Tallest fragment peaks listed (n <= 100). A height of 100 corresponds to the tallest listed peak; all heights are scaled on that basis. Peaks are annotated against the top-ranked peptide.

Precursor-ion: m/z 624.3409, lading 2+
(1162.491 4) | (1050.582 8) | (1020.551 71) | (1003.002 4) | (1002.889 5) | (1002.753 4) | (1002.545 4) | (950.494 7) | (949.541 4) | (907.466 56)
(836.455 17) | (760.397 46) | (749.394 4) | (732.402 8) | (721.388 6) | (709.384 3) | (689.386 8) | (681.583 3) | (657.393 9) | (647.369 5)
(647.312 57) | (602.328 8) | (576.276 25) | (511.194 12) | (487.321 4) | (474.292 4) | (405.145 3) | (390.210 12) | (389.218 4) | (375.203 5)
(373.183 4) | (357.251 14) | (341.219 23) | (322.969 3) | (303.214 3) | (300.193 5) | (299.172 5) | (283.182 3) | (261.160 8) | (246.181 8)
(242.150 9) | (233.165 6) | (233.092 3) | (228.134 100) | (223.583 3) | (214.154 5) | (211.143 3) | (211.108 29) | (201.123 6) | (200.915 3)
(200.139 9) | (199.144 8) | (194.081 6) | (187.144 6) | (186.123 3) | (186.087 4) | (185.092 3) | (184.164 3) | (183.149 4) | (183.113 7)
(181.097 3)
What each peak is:
200.139  a_2
211.108  b_2-17
214.154  internal QL-28
228.134  b_2
233.165  internal LF-28
242.150  internal QL
261.160  internal LF
341.219  b_3
373.183  y_3-17
389.218  internal QLF
390.210  y_3
576.276  y_5
647.312  y_6
760.397  y_7
907.466  y_8
1002.545  y_9-18
1020.551  y_9
Best candidate: VQLFIAGESQR
Assignment confidence: 99%
Runners-up: -
Calculated mass: 1246.6670 Da; Precursor error: +0.2 ppm; Share of listed intensity explained: 66%; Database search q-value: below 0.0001; Protein: tRNA threonylcarbamoyladenosine biosynthesis protein TsaE (CT0138, Q8KG30); Position in protein: 127-137; Residues whose order the peaks leave open: V1-Q2, G7-E8, S9-R11
Further peaks fit a co-eluting peptide: INANFTNLDVK [z=2] - y_2 246.181, b_3 299.172, y_4 474.292, y_6 689.386, y_7 836.455, y_8 950.494

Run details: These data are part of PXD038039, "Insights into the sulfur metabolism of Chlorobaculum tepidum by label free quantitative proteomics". Taxonomy: Chlorobaculum tepidum TLS. Conditions of this sample: material: whole cell lysate; time: 40 hours post incubation. Proteins were digested with trypsin. Tandem mass spectra were obtained by HCD.